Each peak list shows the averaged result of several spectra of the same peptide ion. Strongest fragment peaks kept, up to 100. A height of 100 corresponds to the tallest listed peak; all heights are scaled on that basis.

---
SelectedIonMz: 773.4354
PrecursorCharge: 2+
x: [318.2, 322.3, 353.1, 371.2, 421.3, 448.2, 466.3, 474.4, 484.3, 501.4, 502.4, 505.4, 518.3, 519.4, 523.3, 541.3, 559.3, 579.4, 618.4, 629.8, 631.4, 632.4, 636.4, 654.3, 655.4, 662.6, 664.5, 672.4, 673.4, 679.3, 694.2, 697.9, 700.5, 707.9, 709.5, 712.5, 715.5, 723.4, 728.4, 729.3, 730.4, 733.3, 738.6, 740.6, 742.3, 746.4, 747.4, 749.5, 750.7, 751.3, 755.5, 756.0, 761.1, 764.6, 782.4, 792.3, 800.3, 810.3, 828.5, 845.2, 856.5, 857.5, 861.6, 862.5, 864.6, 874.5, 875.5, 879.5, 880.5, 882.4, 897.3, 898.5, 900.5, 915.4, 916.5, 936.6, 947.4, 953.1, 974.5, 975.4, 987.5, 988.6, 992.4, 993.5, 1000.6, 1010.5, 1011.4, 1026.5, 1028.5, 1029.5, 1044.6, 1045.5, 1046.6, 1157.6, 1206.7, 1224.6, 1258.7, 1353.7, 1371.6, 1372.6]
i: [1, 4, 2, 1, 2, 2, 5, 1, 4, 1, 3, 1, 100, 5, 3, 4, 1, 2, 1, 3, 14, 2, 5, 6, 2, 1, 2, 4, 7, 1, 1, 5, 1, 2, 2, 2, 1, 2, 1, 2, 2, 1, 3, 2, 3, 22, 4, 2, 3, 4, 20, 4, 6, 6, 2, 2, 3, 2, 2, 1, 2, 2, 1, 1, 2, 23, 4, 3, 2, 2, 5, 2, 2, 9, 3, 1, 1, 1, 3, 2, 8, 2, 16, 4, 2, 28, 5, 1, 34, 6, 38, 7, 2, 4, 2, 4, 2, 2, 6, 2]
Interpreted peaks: 322.3 -> y2+ | 484.3 -> b5-H2O+ | 502.4 -> b5+ | 518.3 -> y4+ | 519.4 -> y4+ 13C | 541.3 -> b6-H2O+ | 629.8 -> y11++ | 631.4 -> y5+ | 632.4 -> y5+ 13C | 654.3 -> b7-H2O+ | 655.4 -> b7-H2O+ 13C | 672.4 -> b7+ | 673.4 -> y12++ | 746.4 -> y6+ | 747.4 -> y6+ 13C | 800.3 -> b8+ | 874.5 -> y7+ | 875.5 -> y7+ 13C | 915.4 -> b9+ | 916.5 -> b9+ 13C | 987.5 -> y8+ | 988.6 -> y8+ 13C | 1010.5 -> b10-H2O+ | 1028.5 -> b10+ | 1029.5 -> b10+ 13C | 1044.6 -> y9+ | 1045.5 -> y9+ 13C | 1157.6 -> y10+ | 1224.6 -> b12+ | 1353.7 -> b13-H2O+ | 1371.6 -> b13+ | 1372.6 -> b13+ 13C
Candidate peptides:
1. SLSTLGLQDLPVFR (0.99)
Molecular formula: C70H116N18O21
Theoretical neutral mass: 1544.8562 Da
Protein: Probable arginine--tRNA ligase, cytoplasmic (mrs1, O74781)
Protein positions: 11-24
Taxon: Schizosaccharomyces pombe
Residues the ladder does not order: S1-L2, P11-V12

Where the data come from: Sample organism: Schizosaccharomyces pombe. MS/MS fragmentation: CID. MS2 resolution: low (0.5 m/z tolerance).